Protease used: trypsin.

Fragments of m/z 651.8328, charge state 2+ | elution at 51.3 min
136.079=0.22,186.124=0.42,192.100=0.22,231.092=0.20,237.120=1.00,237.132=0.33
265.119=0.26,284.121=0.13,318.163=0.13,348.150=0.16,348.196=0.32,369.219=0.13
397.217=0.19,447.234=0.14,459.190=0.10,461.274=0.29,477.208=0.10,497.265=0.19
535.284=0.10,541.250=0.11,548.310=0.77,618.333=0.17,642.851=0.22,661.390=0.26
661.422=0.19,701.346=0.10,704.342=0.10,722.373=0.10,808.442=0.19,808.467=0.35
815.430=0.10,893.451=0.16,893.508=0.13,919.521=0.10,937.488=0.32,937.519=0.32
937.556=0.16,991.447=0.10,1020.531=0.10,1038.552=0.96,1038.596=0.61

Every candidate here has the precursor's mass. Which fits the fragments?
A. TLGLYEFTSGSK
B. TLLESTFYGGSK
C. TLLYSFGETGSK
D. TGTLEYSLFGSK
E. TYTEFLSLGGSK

Answer: E (TYTEFLSLGGSK). Matched b and y ion counts: 1 for A, 0 for B, 0 for C, 0 for D and 7 for E.

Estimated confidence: secure, 99%
Peak labels: 461.274 y5, 548.310 y6 +S, 661.390 y7 +L, 808.467 y8 +F, 937.488 y9 +E, 1038.552 y10 +T, 265.119 b2 +TY, 1020.531 y10-H2O, 348.150 b3-H2O, 237.120 a2, 348.196 internal FLS